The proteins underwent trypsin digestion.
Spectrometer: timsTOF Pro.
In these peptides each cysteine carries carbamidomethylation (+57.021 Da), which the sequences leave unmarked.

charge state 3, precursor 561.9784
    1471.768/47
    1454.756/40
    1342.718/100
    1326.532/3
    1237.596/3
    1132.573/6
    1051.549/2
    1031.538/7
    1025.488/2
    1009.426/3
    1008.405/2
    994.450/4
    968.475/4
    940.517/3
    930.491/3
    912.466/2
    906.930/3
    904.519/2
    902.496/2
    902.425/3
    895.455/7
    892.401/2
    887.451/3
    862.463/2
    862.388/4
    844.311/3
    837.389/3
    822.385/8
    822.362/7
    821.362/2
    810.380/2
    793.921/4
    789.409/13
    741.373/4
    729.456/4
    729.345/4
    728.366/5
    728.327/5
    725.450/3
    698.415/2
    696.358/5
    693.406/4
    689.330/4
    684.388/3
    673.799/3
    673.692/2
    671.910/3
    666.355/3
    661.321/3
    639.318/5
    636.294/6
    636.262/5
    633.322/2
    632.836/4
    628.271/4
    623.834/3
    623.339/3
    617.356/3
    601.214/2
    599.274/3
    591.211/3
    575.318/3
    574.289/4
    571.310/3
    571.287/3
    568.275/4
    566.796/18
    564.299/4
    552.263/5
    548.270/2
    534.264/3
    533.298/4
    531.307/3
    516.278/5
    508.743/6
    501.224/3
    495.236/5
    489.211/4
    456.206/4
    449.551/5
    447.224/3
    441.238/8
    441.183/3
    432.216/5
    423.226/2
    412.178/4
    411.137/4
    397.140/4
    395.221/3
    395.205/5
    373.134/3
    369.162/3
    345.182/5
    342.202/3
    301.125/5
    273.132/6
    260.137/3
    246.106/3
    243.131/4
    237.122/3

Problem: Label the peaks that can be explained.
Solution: b3 at 342.20 | int. EEN at 373.13 | y7^2+ at 395.21 | y9^2+ at 516.28 | y10^2+ at 566.80 | y11^2+ at 623.34 | b11-NH3^2+ at 632.84 | y6 at 661.32 | y7 at 789.41 | y8 at 902.50 | y9 at 1031.54 | y10 at 1132.57 | y12 at 1342.72 | y13-NH3 at 1454.76 | y13 at 1471.77

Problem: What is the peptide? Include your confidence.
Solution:
- VIEPITEIKEENAAK (very high, 99%)

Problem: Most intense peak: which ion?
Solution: The peak at m/z 1342.718 comes from y12, that is, the last 12 residues (PITEIKEENAAK), charge 1+.

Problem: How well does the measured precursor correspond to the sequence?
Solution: Error +2.6 ppm vs. calculated m/z 561.9770.